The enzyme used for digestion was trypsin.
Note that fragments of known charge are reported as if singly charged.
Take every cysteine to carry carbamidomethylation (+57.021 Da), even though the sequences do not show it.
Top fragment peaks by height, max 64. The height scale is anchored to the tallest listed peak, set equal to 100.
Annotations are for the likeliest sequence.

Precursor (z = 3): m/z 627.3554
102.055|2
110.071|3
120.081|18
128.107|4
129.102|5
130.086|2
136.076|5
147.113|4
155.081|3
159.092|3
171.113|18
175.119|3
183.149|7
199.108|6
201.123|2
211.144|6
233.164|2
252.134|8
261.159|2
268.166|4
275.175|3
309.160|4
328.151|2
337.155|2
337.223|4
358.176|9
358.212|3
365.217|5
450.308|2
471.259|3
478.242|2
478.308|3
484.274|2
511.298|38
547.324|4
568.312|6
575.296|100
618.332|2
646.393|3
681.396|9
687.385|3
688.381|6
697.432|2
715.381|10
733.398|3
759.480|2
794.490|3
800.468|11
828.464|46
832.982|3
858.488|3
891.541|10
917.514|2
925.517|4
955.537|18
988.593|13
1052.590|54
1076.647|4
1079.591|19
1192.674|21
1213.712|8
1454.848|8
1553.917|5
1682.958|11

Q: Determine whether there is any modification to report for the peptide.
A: Yes. Present: oxidation on M15.

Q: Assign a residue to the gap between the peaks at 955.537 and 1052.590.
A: Here the gap is 97.053, a match for proline (P) with its residue mass of 97.053.

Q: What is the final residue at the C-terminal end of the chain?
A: Arginine (R)

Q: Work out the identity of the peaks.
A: 175.119 -> y1, 478.242 -> y4, 575.296 -> y5, 688.381 -> y6, 858.488 -> y8, 955.537 -> y9, 1052.590 -> y10, 211.144 -> b2, 471.259 -> b4, 568.312 -> b5, 681.396 -> b6, 828.464 -> b7, 925.517 -> b8, 1079.591 -> b10, 1192.674 -> b11, 511.298 -> y5-CH4SO, 794.490 -> y8-CH4SO, 891.541 -> y9-CH4SO, 988.593 -> y10-CH4SO, 183.149 -> a2, 800.468 -> a7, 155.081 -> int(PG), 171.113 -> int(GL), 233.164 -> int(LF-CO), 252.134 -> int(PPG), 261.159 -> int(LF), 268.166 -> int(PGL), 358.176 -> int(PPY), 358.212 -> int(PLF), 365.217 -> int(PPGL), 618.332 -> int(PYPLF), 715.381 -> int(PPYPLF), 120.081 -> imm(F), 136.076 -> imm(Y)

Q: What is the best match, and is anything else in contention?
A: LPPYPLFPPGLIPGM[Oxidation]VR, probability 0.99